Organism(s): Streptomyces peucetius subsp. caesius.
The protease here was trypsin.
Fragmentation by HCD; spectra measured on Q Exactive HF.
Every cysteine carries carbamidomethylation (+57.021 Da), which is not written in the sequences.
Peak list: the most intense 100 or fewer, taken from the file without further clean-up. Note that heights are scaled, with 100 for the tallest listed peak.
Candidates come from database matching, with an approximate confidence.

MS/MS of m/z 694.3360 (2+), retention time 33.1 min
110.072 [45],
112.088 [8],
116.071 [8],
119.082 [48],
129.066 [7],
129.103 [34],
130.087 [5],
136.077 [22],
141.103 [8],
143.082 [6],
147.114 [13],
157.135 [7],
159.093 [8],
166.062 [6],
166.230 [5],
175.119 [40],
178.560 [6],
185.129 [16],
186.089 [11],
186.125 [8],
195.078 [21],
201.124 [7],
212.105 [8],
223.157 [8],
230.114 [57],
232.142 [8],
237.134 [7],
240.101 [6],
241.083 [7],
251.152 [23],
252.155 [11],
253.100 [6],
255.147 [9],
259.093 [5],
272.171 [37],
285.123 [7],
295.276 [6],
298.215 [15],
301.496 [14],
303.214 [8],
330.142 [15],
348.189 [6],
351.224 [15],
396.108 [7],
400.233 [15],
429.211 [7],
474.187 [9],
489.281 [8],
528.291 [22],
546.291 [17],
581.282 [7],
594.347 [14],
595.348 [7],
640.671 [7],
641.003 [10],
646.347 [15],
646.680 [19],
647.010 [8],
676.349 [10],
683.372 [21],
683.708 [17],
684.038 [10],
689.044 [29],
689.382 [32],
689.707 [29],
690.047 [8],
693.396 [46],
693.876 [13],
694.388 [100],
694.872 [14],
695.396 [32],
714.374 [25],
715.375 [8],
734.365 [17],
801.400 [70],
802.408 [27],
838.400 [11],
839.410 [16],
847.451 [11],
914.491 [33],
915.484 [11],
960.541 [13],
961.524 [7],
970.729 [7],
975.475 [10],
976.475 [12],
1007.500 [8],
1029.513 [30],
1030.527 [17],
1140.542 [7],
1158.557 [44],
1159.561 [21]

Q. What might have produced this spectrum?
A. TQEDLSWQQPR
Est. probability: 0.99
Runners-up: none close

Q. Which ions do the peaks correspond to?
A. 112.088 imm(R-NH3), 159.093 imm(W), 175.119 y1, 212.105 b2-H2O, 230.114 b2, 255.147 y2-NH3, 272.171 y2, 400.233 y3, 474.187 b4, 528.291 y4, 714.374 y5, 715.375 y5 isotope, 801.400 y6, 802.408 y6 isotope, 914.491 y7, 1029.513 y8, 1140.542 y9-H2O, 1158.557 y9, 1159.561 y9 isotope

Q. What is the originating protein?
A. Chromosomal replication initiator protein DnaA (dnaA, A0ABY6I8I6), residues 156 to 166.

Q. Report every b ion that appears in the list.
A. b2 and b4.